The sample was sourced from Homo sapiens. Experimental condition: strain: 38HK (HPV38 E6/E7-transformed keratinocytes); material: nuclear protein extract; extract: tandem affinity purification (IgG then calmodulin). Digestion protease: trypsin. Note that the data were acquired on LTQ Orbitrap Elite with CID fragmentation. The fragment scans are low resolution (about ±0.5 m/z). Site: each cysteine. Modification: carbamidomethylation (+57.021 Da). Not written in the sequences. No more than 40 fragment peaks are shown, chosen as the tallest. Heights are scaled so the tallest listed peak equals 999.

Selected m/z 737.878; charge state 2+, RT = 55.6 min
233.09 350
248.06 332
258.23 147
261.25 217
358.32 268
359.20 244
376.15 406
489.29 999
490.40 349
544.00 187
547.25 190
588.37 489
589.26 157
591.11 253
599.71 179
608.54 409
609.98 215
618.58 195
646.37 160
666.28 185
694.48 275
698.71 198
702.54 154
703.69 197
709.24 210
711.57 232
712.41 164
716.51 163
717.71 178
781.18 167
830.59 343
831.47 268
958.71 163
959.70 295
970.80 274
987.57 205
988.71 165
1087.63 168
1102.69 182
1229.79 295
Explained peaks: y5 (547.25), y6 +A (618.58), y7 +V (717.71), b3 +TQQ (358.32), y2-H2O (258.23), a10 (987.57)
ID: TQQEAEAVASLATR
Estimated confidence: 0.90
Chemical formula: C60H103N19O24
Calculated mass: 1473.7423 Da
Cleavages seen: 4 of 13
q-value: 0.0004
Protein's organism: Homo sapiens
Precursor neutral mass: 1473.741 Da
Residues the ladder does not order: T1-Q3, E4-A7, S10-R14